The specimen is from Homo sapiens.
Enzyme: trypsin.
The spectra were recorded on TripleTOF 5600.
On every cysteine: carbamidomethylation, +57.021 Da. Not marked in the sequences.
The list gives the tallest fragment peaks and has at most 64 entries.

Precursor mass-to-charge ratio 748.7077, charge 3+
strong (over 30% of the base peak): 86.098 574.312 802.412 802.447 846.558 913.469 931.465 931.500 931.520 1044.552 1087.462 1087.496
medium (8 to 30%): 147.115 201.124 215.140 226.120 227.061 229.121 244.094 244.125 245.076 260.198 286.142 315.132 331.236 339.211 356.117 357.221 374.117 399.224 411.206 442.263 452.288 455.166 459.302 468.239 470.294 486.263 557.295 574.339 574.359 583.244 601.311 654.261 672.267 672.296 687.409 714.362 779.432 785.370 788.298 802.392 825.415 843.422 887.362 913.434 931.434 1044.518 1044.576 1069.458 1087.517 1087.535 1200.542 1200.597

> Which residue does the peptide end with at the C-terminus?
Lysine (K).

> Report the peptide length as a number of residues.
The peptide is 20 residues long.

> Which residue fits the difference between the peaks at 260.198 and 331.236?
Gap: 71.038 | Match: alanine (A) | Residue mass: 71.037

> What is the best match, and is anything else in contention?
LSVGLEDEEDLLEDLDQALK (prob. 99%)

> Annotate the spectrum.
86.098 [immonium L/I] | 147.115 [y1] | 201.124 [b2] | 260.198 [y2] | 315.132 [internal-DQA] | 331.236 [y3] | 374.117 [internal-EDE] | 399.224 [internal-VGLE] | 442.263 [y4-NH3] | 452.288 [b5-H2O] | 470.294 [b5] | 557.295 [y5-NH3] | 574.312 [y5] | 687.409 [y6] | 714.362 [b7] | 825.415 [b8-H2O] | 843.422 [b8] | 913.469 [y8-H2O] | 931.465 [y8] | 1044.552 [y9] | 1069.458 [b10-H2O] | 1087.496 [b10] | 1200.542 [b11]

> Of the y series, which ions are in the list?
y1, y2, y3, y5, y6, y8 and y9.

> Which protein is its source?
Cystathionine gamma-lyase (CTH, P32929), residues 376 to 395.

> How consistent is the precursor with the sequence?
Theoretical m/z 748.7092; mass error -2.0 ppm.